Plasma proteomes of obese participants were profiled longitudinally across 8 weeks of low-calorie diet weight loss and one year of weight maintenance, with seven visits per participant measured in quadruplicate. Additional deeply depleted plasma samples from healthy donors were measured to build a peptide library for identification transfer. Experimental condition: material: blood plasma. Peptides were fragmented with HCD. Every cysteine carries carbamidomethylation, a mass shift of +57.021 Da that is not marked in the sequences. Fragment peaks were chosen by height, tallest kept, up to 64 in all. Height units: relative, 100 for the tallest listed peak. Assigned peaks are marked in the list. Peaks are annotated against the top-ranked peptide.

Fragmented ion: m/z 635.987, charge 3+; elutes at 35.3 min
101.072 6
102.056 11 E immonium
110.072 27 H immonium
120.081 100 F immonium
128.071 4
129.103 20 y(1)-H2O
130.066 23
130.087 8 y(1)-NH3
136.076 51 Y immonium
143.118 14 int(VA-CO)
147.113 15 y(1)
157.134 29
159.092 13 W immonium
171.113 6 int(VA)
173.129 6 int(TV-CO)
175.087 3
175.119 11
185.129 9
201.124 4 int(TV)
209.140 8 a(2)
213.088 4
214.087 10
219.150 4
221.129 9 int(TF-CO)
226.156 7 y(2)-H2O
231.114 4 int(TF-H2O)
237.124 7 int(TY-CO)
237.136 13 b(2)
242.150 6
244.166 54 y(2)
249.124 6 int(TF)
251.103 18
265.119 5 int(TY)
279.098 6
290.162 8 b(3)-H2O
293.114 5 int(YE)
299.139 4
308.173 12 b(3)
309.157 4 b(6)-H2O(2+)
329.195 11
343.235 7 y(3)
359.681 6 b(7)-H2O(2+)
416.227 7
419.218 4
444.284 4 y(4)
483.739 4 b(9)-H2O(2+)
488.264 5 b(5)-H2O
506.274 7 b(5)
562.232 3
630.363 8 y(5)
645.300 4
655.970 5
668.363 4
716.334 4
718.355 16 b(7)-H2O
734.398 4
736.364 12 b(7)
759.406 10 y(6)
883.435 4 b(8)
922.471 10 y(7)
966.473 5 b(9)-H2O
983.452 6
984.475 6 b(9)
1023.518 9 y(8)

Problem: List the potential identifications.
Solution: HVAPTETFTYEWTVPK (confidence 99%)

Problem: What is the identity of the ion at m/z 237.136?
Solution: mz=237.136; ion=b(2); description=the first 2 residues (HV), charge 1+